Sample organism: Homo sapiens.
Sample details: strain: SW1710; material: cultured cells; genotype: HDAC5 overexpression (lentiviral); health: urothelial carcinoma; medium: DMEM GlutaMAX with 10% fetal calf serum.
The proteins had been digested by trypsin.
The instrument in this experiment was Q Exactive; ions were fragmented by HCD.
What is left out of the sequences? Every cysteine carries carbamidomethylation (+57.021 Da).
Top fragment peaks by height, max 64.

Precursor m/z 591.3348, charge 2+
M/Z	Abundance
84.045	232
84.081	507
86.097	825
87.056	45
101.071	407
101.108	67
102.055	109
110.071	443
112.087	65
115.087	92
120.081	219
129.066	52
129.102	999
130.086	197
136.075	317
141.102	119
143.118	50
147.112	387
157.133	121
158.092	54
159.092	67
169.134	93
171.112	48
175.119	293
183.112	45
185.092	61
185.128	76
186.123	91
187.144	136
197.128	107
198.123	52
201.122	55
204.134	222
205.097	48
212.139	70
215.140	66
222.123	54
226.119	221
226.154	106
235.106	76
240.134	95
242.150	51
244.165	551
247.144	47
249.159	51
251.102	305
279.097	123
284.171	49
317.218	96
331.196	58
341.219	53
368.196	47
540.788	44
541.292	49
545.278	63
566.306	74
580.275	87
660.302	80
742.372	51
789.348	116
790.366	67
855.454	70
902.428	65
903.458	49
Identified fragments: 84.045 [a1+], 84.081 [imm K-NH3], 86.097 [imm L/I], 101.071 [imm Q], 101.108 [imm K], 129.102 [y1-H2O+], 130.086 [y1-NH3+], 147.112 [y1+], 186.123 [y2-H2O+], 204.134 [y2+], 212.139 [a2+], 222.123 [b2-H2O+], 240.134 [b2+], 317.218 [y3+], 368.196 [b3+]
Putative peptide: (-17.03)-QKQQQLQLGK (99%)
Monoisotopic mass: 1180.6564 Da
Mass error: -1.2 ppm
Bonds covered: 5 of 9
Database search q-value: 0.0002
Protein match: Histone deacetylase 5 (HDAC5, Q9UQL6)
Neutral mass: 1180.655 Da